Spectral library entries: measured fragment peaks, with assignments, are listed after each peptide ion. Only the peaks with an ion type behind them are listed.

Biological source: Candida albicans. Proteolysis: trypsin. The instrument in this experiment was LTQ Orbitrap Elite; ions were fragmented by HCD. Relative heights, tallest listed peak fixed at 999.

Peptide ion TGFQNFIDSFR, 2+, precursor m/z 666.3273
MZ=1026.513|INT=55 [y_8]
MZ=1009.479|INT=64 [y_8-17]
MZ=898.445|INT=165 [y_7]
MZ=784.403|INT=86 [y_6]
MZ=637.334|INT=98 [y_5]
MZ=524.252|INT=108 [y_4]
MZ=409.222|INT=122 [y_3]
MZ=306.146|INT=35 [b_3]
MZ=175.120|INT=134 [y_1]
MZ=159.077|INT=64 [b_2]
MZ=158.093|INT=38 [y_1-17]
MZ=120.082|INT=999 [Imm-F]
MZ=101.072|INT=114 [Imm-Q]
Estimated confidence: 0.99

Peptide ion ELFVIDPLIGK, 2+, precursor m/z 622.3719
MZ=1001.605|INT=89 [y_9]
MZ=854.544|INT=94 [y_8]
MZ=755.471|INT=210 [y_7]
MZ=642.387|INT=111 [y_6]
MZ=527.358|INT=470 [y_5]
MZ=439.258|INT=117 [int. IDPL]
MZ=390.205|INT=84 [b_3]
MZ=372.195|INT=92 [b_3-18]
MZ=326.173|INT=168 [int. IDP]
MZ=324.230|INT=91 [int. PLI]
MZ=317.220|INT=176 [y_3]
MZ=261.161|INT=31 [int. LF]
MZ=247.146|INT=79 [int. FV]
MZ=243.135|INT=338 [b_2]
MZ=233.167|INT=42 [int. LF-28]
MZ=225.124|INT=78 [b_2-18]
MZ=219.150|INT=212 [int. FV-28]
MZ=215.140|INT=722 [a_2]
MZ=211.146|INT=166 [int. PL]
MZ=204.136|INT=141 [y_2]
MZ=187.109|INT=24 [y_2-17]
MZ=186.125|INT=28 [y_2-18]
MZ=183.150|INT=106 [int. PL-28]
MZ=147.114|INT=193 [y_1]
MZ=130.087|INT=129 [y_1-17]
MZ=129.103|INT=159 [y_1-18]
MZ=120.082|INT=999 [Imm-F]
MZ=102.056|INT=94 [a_1]
Estimated confidence: 0.99